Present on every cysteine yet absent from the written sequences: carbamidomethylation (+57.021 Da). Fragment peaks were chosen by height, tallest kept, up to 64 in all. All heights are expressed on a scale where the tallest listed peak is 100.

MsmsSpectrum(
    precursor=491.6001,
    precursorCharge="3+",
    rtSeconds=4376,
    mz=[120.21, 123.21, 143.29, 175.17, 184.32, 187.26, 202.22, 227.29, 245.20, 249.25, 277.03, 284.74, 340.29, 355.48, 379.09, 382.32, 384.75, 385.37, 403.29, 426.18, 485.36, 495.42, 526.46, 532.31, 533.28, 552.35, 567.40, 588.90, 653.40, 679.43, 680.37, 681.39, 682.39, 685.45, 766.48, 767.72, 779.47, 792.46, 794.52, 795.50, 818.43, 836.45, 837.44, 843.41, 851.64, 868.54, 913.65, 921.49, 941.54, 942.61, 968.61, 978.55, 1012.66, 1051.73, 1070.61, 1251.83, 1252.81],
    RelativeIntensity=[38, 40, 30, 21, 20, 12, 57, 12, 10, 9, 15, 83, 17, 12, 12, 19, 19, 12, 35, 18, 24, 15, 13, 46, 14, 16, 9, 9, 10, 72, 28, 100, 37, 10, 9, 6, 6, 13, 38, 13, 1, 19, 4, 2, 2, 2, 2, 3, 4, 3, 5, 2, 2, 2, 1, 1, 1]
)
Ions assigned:
- 175.17: y1
- 403.29: y3
- 202.22: y3 2+
- 532.31: y4
- 679.43: y5
- 340.29: y5 2+
- 792.46: y6
- 921.49: y7
- 978.55: y8
- 382.32: b3
- 495.42: b4
- 552.35: b5
- 277.03: b5 2+
- 681.39: b6
- 794.52: b7
- 941.54: b8
- 1070.61: b9
- 385.37: y3-H2O
- 120.21: immonium F
- 533.28: y4 isotope
- 680.37: y5 isotope
- 682.39: b6 isotope
- 795.50: b7 isotope
- 942.61: b8 isotope
Possible identities:
1) [+26.0157]-RAQLGEIFELDR 0.60

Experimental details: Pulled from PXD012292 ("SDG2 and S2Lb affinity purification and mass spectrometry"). Source organism: Arabidopsis thaliana. Affinity purification-mass spectrometry was used to identify proteins interacting with the Arabidopsis histone H3K4 methyltransferase SDG2 and the COMPASS-like subunit S2Lb. Immunoprecipitates from myc-SDG2 and S2Lb-GFP expressing seedlings were compared with wild-type seedling controls across biological replicates. Sample conditions: material: seedlings; time: 10 days old. The digestion used trypsin. Run on Orbitrap Fusion. Fragments were measured at unit resolution, so match them within 0.5 m/z.